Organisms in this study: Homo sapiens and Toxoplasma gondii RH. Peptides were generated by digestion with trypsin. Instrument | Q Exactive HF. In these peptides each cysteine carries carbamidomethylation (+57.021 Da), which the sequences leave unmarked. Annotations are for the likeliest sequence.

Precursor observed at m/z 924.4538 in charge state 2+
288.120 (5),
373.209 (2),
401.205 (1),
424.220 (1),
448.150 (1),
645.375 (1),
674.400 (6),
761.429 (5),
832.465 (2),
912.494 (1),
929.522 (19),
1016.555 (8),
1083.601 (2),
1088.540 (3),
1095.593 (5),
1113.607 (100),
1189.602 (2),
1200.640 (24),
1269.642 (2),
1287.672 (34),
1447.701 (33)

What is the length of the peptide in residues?
It contains 18 residues.

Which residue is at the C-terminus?
Residue: arginine (R).

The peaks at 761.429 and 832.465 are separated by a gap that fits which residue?
Between the peaks lies a gap of 71.036, matching alanine (A), for which the residue mass is 71.037.

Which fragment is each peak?
674.400 y6; 761.429 y7 +S; 832.465 y8 +A; 929.522 y9 +P; 1016.555 y10 +S; 1113.607 y11 +P; 1200.640 y12 +S; 1287.672 y13 +S; 1447.701 y14 +C; 288.120 b3 +TAD; 401.205 b4 +I; 912.494 y9-NH3; 1095.593 y11-H2O; 373.209 a4; 424.220 internal PASPA

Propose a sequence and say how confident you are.
TADICSSPSPASPAALFR - 99%